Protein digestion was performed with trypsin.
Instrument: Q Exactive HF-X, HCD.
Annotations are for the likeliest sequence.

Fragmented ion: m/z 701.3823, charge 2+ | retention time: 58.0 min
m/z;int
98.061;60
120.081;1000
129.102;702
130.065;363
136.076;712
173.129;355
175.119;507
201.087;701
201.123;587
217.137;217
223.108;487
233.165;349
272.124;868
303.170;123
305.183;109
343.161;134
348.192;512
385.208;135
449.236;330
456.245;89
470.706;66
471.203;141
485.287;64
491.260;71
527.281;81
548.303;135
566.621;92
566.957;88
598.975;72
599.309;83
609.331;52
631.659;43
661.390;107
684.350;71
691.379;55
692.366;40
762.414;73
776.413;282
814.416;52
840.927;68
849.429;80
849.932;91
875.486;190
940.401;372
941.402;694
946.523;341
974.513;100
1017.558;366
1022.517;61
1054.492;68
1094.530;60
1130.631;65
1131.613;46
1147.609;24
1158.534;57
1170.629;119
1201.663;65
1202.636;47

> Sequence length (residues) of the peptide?
It has 14 residues.

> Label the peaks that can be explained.
* 449.236 = y4
* 548.303 = y5 +V
* 661.390 = y6 +I
* 776.413 = y7 +D
* 875.486 = y8 +V
* 946.523 = y9 +A
* 1017.558 = y10 +A
* 1130.631 = y11 +L
* 1201.663 = y12 +A
* 201.087 = b2 +AE
* 272.124 = b3 +A
* 385.208 = b4 +L
* 456.245 = b5 +A
* 527.281 = b6 +A
* 129.102 = y1-18

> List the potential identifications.
AEALAAVDIVSQSK (very strong, 99%)

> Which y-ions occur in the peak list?
y4, y5, y6, y7, y8, y9, y10, y11 and y12.

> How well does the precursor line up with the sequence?
Calculated m/z: 701.3828; error: -0.8 ppm.